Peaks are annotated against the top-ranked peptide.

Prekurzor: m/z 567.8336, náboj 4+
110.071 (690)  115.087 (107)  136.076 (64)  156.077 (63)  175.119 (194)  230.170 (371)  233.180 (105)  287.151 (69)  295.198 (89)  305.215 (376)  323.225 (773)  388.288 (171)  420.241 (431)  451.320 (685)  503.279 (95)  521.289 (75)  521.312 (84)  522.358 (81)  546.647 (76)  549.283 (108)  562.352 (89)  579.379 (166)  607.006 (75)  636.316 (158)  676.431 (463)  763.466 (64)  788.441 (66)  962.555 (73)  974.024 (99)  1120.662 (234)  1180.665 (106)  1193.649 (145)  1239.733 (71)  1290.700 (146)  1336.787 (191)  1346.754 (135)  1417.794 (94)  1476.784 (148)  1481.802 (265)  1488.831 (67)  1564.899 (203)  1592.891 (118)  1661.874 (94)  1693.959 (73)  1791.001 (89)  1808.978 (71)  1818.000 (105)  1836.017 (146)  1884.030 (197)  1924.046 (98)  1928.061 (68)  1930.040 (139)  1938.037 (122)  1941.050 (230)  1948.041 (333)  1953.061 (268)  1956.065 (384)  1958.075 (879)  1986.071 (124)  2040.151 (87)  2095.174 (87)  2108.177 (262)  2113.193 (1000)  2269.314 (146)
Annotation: 451.320 y1, 579.379 y2, 676.431 y3, 763.466 y4, 420.241 b1, 549.283 b2, 1592.891 b9, 1818.000 b11, 562.352 y2-NH3, 1120.662 b4-NH3, 1346.754 b6-NH3, 1417.794 b7-NH3, 1488.831 b8-NH3, 788.441 b9-NH3++, 521.289 a2, 1564.899 a9, 305.215 intact tag
Best hit: (+304.21)-DEK(+304.21)RPEAASPQK(+304.21)
Assignment confidence: almost certain
Formula: C80[13C]21H169N21[15N]6O30 | Monoisotopic mass: 2267.3055 Da | Cleavages seen: 6 of 11 | From protein: A-kinase anchor protein 5 (Akap5, P24587) | Precursor neutral mass: 2267.305 Da | Residues whose order the peaks leave open: K3-A8

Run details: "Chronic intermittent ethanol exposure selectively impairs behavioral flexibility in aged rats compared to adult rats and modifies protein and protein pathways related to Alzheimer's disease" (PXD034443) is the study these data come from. The sample analysed here came from Rattus norvegicus. The sample: material: hippocampus; time: young adult (8 weeks old at start); tmt mix: ethanol gavage and water gavage rats; fraction: 1. The peptides come from proteins digested with trypsin. Acquisition instrument: Q Exactive HF.